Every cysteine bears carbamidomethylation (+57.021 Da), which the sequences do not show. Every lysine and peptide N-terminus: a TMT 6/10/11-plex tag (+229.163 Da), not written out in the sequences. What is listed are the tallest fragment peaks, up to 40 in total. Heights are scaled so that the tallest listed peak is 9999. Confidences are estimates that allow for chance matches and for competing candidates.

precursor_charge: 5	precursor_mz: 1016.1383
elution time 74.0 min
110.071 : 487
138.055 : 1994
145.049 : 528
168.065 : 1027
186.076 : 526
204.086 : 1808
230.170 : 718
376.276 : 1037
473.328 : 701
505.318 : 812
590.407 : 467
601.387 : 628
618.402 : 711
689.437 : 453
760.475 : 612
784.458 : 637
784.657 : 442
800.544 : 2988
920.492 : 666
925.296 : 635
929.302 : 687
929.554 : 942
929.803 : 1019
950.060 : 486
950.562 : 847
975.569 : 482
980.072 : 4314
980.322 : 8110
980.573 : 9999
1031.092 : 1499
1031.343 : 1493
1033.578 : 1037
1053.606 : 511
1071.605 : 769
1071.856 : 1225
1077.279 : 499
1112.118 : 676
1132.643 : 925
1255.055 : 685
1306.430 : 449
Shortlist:
#1 LVLYLEHNLEKN[Glycan:HexNAc2Hex5Fuc1]STKEEILAALEK (0.90)
Modified residues: an N-glycan of composition HexNAc2Hex5Fuc1 on N12; Theoretical neutral mass: 5075.6598 Da; Mass error: -0.9 ppm; Intensity explained: 65%; Bonds covered: 5 of 23; Protein match: Prosaposin (Psap, Q61207); Residues: 448-471; Protein's organism: Mus musculus; Measured neutral mass: 5075.655 Da
Peak annotations:
110.071 : 487 imm H
138.055 : 1994 HexNAc fragment
145.049 : 528 n/a
168.065 : 1027 HexNAc-2H2O
186.076 : 526 HexNAc-H2O
204.086 : 1808 HexNAc
230.170 : 718 intact tag
376.276 : 1037 y(1)
473.328 : 701 n/a
505.318 : 812 y(2)
590.407 : 467 n/a
601.387 : 628 n/a
618.402 : 711 y(3)
689.437 : 453 y(4)
760.475 : 612 y(5)
784.458 : 637 n/a
784.657 : 442 n/a
800.544 : 2988 n/a
920.492 : 666 n/a
925.296 : 635 n/a
929.302 : 687 Y0^4
929.554 : 942 Y0^4 isotope
929.803 : 1019 Y0^4 2nd isotope
950.060 : 486 n/a
950.562 : 847 n/a
975.569 : 482 n/a
980.072 : 4314 Y1^4
980.322 : 8110 Y1^4 isotope
980.573 : 9999 Y1^4 2nd isotope
1031.092 : 1499 n/a
1031.343 : 1493 n/a
1033.578 : 1037 n/a
1053.606 : 511 n/a
1071.605 : 769 n/a
1071.856 : 1225 n/a
1077.279 : 499 n/a
1112.118 : 676 n/a
1132.643 : 925 n/a
1255.055 : 685 n/a
1306.430 : 449 Y1^3

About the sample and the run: Sample source (organism): Mus musculus. Experimental condition: strain: C57BL/6N; sex: male and female mixed in TMT set. Digested with trypsin. The fragmentation method was HCD, and the measurements were made on Orbitrap Exploris 240.